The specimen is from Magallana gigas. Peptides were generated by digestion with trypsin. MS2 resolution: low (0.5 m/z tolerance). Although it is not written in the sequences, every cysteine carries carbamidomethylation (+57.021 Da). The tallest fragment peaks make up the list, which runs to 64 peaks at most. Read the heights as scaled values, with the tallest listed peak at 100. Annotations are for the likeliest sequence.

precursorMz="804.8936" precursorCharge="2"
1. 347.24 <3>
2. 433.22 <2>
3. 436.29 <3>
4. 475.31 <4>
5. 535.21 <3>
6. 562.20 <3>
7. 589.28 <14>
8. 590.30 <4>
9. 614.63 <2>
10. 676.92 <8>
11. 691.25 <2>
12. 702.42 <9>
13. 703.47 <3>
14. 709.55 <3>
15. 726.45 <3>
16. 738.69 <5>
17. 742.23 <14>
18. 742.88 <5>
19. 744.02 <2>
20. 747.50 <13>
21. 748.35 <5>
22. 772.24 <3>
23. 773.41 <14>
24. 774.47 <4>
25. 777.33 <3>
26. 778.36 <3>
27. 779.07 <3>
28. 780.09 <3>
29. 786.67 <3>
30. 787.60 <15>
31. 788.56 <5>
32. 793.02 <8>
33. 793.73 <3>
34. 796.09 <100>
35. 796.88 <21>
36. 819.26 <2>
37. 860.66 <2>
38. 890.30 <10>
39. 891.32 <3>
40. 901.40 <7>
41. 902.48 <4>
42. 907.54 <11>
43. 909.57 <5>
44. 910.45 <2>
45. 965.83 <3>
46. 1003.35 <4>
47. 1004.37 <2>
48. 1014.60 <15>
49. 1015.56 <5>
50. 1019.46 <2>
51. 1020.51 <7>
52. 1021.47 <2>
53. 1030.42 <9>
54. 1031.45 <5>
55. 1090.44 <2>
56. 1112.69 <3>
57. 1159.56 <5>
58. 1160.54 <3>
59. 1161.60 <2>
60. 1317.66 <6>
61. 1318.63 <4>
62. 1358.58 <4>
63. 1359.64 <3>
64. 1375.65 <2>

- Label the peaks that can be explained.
  347.24 y3, 475.31 y4, 589.28 y5, 702.42 y6, 773.41 y7, 901.40 y8, 1030.42 y9, 1159.56 y10, 1317.66 y12, 907.54 b8, 1020.51 b9, 1375.65 b12, 433.22 b4-NH3, 562.20 b5-NH3, 691.25 b6-NH3, 819.26 b7-NH3, 890.30 b8-NH3, 1003.35 b9-NH3, 1358.58 b12-NH3, 796.09 precursor-H2O++, 590.30 y5 isotope, 703.47 y6 isotope, 774.47 y7 isotope, 891.32 b8-NH3 isotope, 902.48 y8 isotope, 1004.37 b9-NH3 isotope, 1021.47 b9 isotope, 1031.45 y9 isotope, 1160.54 y10 isotope, 1318.63 y12 isotope, 1359.64 b12-NH3 isotope

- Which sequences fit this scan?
  1. QYSAEEQALNQISK [0.99]

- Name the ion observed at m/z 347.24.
  Assignment for m/z 347.24: y3, i.e. the last 3 residues (ISK), charge 1+.

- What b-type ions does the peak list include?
  b8, b9 and b12.

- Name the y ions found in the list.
  y3, y4, y5, y6, y7, y8, y9, y10 and y12.